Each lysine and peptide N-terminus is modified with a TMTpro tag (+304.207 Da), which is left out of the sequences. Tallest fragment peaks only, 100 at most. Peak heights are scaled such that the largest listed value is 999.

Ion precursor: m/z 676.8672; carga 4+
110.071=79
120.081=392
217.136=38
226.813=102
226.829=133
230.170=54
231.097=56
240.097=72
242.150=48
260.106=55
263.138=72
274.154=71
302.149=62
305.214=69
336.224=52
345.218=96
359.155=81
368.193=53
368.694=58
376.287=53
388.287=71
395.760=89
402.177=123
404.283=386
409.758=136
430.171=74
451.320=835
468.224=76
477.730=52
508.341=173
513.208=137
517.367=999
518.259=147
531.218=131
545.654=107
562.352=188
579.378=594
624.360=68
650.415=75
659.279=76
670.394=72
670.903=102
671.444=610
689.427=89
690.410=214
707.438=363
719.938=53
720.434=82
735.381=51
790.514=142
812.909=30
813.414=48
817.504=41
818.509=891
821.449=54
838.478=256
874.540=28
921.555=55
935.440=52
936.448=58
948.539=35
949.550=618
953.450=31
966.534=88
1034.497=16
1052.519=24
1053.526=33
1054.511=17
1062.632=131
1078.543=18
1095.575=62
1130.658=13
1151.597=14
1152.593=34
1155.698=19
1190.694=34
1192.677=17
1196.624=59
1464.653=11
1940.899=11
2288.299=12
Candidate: VIPGFMIQGGGFTEQMQQK (very high)
Mods: only the fixed ones
Theoretical neutral mass: 2703.4374 Da
Cleavages seen: 14 of 18
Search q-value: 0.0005
Residues the ladder does not order: P3-G4, G9-F12
Marked peaks: 451.320 y1, 579.378 y2, 707.438 y3, 838.478 y4, 966.534 y5, 1095.575 y6, 1196.624 y7, 404.283 b1, 517.367 b2, 671.444 b4, 818.509 b5, 949.550 b6, 1062.632 b7, 1190.694 b8, 562.352 y2-NH3, 689.427 y3-H2O, 690.410 y3-NH3, 821.449 y4-NH3, 1078.543 y6-NH3, 812.909 y12-H2O(2+), 376.287 a1, 790.514 a5, 921.555 a6, 231.097 int. TE, 242.150 int. IQ, 260.106 int. QM, 302.149 int. PGF, 359.155 int. TEQ, 120.081 F immonium, 305.214 tag ion, 813.414 y12-H2O(2+) isotope

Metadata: Digestion protease: trypsin. Spectra from Orbitrap Fusion Lumos.